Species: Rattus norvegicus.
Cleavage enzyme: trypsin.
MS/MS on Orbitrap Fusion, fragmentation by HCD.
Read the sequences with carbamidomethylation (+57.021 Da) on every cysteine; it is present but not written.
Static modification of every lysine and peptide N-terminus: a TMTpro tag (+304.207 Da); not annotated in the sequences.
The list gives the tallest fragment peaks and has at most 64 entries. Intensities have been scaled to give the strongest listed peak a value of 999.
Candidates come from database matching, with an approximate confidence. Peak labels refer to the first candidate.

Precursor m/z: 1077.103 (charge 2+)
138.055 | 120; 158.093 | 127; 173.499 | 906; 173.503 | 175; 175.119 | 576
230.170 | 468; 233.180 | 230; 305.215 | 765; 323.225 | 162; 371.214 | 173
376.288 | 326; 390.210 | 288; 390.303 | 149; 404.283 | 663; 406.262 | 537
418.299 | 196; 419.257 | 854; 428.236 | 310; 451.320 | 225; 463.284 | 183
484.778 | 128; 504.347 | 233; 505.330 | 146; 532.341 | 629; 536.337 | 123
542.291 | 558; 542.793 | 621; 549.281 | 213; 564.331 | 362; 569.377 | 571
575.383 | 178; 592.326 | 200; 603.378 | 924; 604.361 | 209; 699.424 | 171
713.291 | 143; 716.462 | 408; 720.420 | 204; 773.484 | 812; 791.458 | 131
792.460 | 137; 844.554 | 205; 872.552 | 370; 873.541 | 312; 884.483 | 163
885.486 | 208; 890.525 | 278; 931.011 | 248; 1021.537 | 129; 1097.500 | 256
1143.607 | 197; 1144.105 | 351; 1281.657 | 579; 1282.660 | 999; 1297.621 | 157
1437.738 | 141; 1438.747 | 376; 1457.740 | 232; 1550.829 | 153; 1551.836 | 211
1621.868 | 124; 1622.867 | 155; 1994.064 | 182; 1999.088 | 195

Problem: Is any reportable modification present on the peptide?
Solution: Nope.

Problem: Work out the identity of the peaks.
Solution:
m/z 175.119: y1 +R
m/z 569.377: y5
m/z 884.483: y8 +GEE
m/z 1021.537: y9 +H
m/z 1281.657: y11 +PY
m/z 1437.738: y13 +GV
m/z 1550.829: y14 +L
m/z 1621.868: y15 +A
m/z 419.257: b1 +N
m/z 532.341: b2 +L
m/z 603.378: b3 +A
m/z 716.462: b4 +L
m/z 773.484: b5 +G
m/z 872.552: b6 +V
m/z 158.093: y1-17
m/z 504.347: a2
m/z 575.383: a3
m/z 844.554: a6
m/z 713.291: PYHGEE internal
m/z 305.215: tag ion
m/z 1551.836: y14+i
m/z 1622.867: y15+i

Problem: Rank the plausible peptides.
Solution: NLALGVPYHGEEPLALR
Estimated confidence: 99%
Could also be: -

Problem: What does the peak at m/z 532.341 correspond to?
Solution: The signal at m/z 532.341 corresponds to b2, namely the first 2 residues (NL), charge 1+.

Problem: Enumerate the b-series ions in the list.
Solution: b1, b2, b3, b4, b5 and b6.

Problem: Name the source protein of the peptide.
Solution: Spectrin beta chain (LOC314251, A6HCB4), residues 2242 to 2258; number of other genes with the same peptide: 1.